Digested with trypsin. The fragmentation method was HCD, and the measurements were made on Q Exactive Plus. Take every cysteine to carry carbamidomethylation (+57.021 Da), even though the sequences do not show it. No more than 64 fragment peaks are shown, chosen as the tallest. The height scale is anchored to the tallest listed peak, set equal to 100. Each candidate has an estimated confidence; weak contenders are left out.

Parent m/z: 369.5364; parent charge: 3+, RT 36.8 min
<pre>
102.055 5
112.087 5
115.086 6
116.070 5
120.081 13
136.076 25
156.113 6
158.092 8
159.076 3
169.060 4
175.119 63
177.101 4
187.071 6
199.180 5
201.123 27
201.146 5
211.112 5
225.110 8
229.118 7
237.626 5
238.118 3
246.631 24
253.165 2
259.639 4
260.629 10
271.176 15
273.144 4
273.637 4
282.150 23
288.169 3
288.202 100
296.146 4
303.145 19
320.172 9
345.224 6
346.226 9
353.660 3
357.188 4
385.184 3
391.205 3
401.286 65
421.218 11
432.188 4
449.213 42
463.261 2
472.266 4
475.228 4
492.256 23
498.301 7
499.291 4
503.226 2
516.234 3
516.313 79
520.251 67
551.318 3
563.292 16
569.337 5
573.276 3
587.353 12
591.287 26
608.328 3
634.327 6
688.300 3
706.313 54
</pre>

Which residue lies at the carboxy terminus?
Arginine, symbol R.

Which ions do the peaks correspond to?
102.055: immonium E, 112.087: immonium R-NH3, 136.076: immonium Y, 158.092: y1-NH3, 159.076: AD-CO internal, 175.119: y1, 187.071: AD internal, 201.123: DI-CO internal, 201.146: y3²⁺, 225.110: b3²⁺, 229.118: DI internal, 260.629: b4²⁺, 271.176: y2-NH3, 288.202: y2, 296.146: b5²⁺, 303.145: b2-NH3, 320.172: b2, 353.660: b6²⁺, 357.188: REA internal, 401.286: y3, 421.218: a3, 432.188: b3-NH3, 449.213: b3, 463.261: y8-H2O²⁺, 472.266: y8²⁺, 492.256: a4, 498.301: y4-H2O, 499.291: y4-NH3, 503.226: b4-NH3, 516.313: y4, 520.251: b4, 563.292: a5, 569.337: y5-H2O, 573.276: b5-H2O, 587.353: y5, 591.287: b5, 688.300: b6-H2O, 706.313: b6

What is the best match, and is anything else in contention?
YREAADIIR
Match confidence: confident, 99%